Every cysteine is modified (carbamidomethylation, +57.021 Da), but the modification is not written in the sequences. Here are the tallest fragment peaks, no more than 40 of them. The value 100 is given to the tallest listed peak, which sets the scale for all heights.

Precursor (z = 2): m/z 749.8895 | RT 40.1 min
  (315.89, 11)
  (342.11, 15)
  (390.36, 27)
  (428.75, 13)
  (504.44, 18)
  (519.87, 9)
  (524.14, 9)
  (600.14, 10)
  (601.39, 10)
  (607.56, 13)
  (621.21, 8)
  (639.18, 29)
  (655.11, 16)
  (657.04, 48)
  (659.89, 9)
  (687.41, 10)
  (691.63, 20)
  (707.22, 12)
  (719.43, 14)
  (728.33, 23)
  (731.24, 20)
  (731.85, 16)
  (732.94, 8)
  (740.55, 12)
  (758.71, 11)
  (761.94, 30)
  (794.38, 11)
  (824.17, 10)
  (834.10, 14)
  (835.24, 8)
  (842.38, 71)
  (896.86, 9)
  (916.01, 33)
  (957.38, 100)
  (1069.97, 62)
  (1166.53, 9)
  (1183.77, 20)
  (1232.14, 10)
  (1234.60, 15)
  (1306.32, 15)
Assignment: EWLLDPQLNGSAR [0.99]
Modifications: none
Precursor mass error: +4.6 ppm
Matched intensity: 45%
Bonds covered: 6 of 12
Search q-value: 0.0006
Taxon: Trichococcus patagoniensis
Fragment assignments:
- b2, 315.89
- y4, 390.36
- y5, 504.44
- b4-H2O, 524.14
- b5-H2O, 639.18
- b5, 657.04
- y7-NH3, 728.33
- y8, 842.38
- y9, 957.38
- b10, 1166.53
- y11, 1183.77

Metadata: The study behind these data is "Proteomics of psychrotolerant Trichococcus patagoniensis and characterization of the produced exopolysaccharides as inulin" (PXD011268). The sample was obtained from Trichococcus patagoniensis. Conditions of this sample: strain: DSM 18806T; material: cells; treatment: growth at 30 °C; extract: French press lysate, in-gel tryptic digest; fraction: gel slice c. Peptides were produced with trypsin as the protease. Fragmentation was carried out by CID, with LTQ Orbitrap as the instrument. Fragments were measured at unit resolution, so match them within 0.5 m/z.